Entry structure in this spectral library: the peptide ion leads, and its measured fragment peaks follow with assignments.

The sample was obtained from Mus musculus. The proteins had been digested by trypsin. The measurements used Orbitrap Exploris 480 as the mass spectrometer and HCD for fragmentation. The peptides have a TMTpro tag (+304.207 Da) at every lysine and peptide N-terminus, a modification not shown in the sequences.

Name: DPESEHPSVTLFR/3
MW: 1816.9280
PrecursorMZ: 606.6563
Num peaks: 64
120.082 7 imm(F)
157.098 4 internal PS-CO
158.094 5 y1-NH3
167.083 3 internal PS-H2O
175.120 22 y1
185.093 7 internal PS
190.099 3
221.105 3
227.104 4 internal PE
230.172 4
235.121 4 internal HP
266.152 5
267.111 3 internal EH
305.163 4 y2-NH3
305.216 4 whole tag
314.137 4 internal PES
315.682 4
322.190 4 y2
329.680 8
354.144 3 internal SEH
367.201 4
385.211 4 internal PSVT
410.243 5 y7²⁺
410.744 5 y7²⁺ iso1
420.244 58 b1
435.275 3 y3
443.181 3 internal PESE
450.890 18
451.324 7
469.767 5 y8-H2O²⁺
470.269 5 y8-H2O²⁺ iso1
479.275 4
498.296 3 internal PSVTL
500.242 3 b6²⁺
514.774 4
517.298 7 b2
521.293 4
528.868 30
529.138 8
536.323 9 y4
580.240 7 internal PESEH
580.368 6
618.347 3 a3
635.392 8 y5
646.341 17 b3
658.352 8
679.435 6
683.842 4
699.859 5 y12²⁺
700.361 10
715.363 9 b4-H2O
722.425 21 y6
733.374 14 b4
801.468 6 y7-H2O
802.460 3
819.478 100 y7
834.423 10 a5
844.407 8 b5-H2O
862.418 34 b5
956.540 8 y8
999.478 4 b6
1173.618 3
1398.708 4 y12
1399.714 6 y12 iso1
Match confidence: 0.99